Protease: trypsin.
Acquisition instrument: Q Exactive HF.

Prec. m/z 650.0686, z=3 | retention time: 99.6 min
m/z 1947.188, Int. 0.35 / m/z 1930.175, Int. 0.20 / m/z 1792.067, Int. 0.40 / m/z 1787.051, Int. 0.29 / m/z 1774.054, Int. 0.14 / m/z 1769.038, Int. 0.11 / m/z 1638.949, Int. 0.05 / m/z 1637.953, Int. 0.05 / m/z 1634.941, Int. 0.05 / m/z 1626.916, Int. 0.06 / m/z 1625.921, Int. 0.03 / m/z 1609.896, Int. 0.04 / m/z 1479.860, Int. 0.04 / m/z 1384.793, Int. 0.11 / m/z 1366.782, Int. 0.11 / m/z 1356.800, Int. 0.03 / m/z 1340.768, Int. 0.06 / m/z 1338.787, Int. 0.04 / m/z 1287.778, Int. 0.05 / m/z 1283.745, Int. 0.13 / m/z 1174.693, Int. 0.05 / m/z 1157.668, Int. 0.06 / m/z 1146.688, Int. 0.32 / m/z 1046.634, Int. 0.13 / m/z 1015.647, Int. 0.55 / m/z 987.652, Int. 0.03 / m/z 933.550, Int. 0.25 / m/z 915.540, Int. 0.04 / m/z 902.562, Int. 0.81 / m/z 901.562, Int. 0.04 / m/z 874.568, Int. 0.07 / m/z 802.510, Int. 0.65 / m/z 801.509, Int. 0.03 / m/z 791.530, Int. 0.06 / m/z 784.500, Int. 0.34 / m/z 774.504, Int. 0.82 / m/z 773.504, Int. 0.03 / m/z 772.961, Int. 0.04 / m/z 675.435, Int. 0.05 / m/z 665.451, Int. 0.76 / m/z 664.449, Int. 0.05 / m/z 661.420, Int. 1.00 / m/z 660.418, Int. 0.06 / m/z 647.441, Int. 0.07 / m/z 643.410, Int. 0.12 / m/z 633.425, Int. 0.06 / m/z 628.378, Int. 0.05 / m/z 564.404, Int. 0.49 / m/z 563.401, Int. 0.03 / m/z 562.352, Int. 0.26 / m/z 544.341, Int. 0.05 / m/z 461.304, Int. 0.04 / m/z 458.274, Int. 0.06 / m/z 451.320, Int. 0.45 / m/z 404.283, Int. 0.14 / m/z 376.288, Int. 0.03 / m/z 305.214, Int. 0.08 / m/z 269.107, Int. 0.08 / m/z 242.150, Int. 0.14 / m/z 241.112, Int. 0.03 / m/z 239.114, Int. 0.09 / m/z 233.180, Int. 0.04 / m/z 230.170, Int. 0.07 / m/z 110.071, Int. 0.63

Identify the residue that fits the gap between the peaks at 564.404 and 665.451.
Gap: 101.047 | Match: threonine (T) | Residue mass: 101.048

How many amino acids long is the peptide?
Peptide length = 12 residues.

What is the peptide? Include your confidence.
(+304.21)-VGTVLQLMHTLK(+304.21)
Conf.: very strong, 99%

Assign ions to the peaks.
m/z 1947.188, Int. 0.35 [unknown] / m/z 1930.175, Int. 0.20 [unknown] / m/z 1792.067, Int. 0.40 [unknown] / m/z 1787.051, Int. 0.29 [unknown] / m/z 1774.054, Int. 0.14 [unknown] / m/z 1769.038, Int. 0.11 [unknown] / m/z 1638.949, Int. 0.05 [unknown] / m/z 1637.953, Int. 0.05 [unknown] / m/z 1634.941, Int. 0.05 [unknown] / m/z 1626.916, Int. 0.06 [unknown] / m/z 1625.921, Int. 0.03 [unknown] / m/z 1609.896, Int. 0.04 [unknown] / m/z 1479.860, Int. 0.04 [b11-H2O] / m/z 1384.793, Int. 0.11 [b10] / m/z 1366.782, Int. 0.11 [b10-H2O] / m/z 1356.800, Int. 0.03 [a10] / m/z 1340.768, Int. 0.06 [unknown] / m/z 1338.787, Int. 0.04 [unknown] / m/z 1287.778, Int. 0.05 [y8] / m/z 1283.745, Int. 0.13 [b9] / m/z 1174.693, Int. 0.05 [y7] / m/z 1157.668, Int. 0.06 [y7-NH3] / m/z 1146.688, Int. 0.32 [b8] / m/z 1046.634, Int. 0.13 [y6] / m/z 1015.647, Int. 0.55 [b7] / m/z 987.652, Int. 0.03 [a7] / m/z 933.550, Int. 0.25 [y5] / m/z 915.540, Int. 0.04 [y5-H2O] / m/z 902.562, Int. 0.81 [b6] / m/z 901.562, Int. 0.04 [unknown] / m/z 874.568, Int. 0.07 [a6] / m/z 802.510, Int. 0.65 [y4] / m/z 801.509, Int. 0.03 [unknown] / m/z 791.530, Int. 0.06 [unknown] / m/z 784.500, Int. 0.34 [y4-H2O] / m/z 774.504, Int. 0.82 [b5] / m/z 773.504, Int. 0.03 [unknown] / m/z 772.961, Int. 0.04 [y11++] / m/z 675.435, Int. 0.05 [unknown] / m/z 665.451, Int. 0.76 [y3] / m/z 664.449, Int. 0.05 [unknown] / m/z 661.420, Int. 1.00 [b4] / m/z 660.418, Int. 0.06 [unknown] / m/z 647.441, Int. 0.07 [y3-H2O] / m/z 643.410, Int. 0.12 [b4-H2O] / m/z 633.425, Int. 0.06 [a4] / m/z 628.378, Int. 0.05 [unknown] / m/z 564.404, Int. 0.49 [y2] / m/z 563.401, Int. 0.03 [unknown] / m/z 562.352, Int. 0.26 [b3] / m/z 544.341, Int. 0.05 [b3-H2O] / m/z 461.304, Int. 0.04 [b2] / m/z 458.274, Int. 0.06 [y5-H2O++] / m/z 451.320, Int. 0.45 [y1] / m/z 404.283, Int. 0.14 [b1] / m/z 376.288, Int. 0.03 [a1] / m/z 305.214, Int. 0.08 [cleaved tag] / m/z 269.107, Int. 0.08 [int(MH)] / m/z 242.150, Int. 0.14 [int(LQ)] / m/z 241.112, Int. 0.03 [int(MH-CO)] / m/z 239.114, Int. 0.09 [int(HT)] / m/z 233.180, Int. 0.04 [unknown] / m/z 230.170, Int. 0.07 [unknown] / m/z 110.071, Int. 0.63 [immonium H]

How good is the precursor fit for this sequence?
The m/z calculates to 650.0685, so the error is +0.2 ppm.

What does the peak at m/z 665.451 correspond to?
m/z 665.451 = y3; the last 3 residues (TLK), charge 1+.

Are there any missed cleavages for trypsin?
The peptide contains none.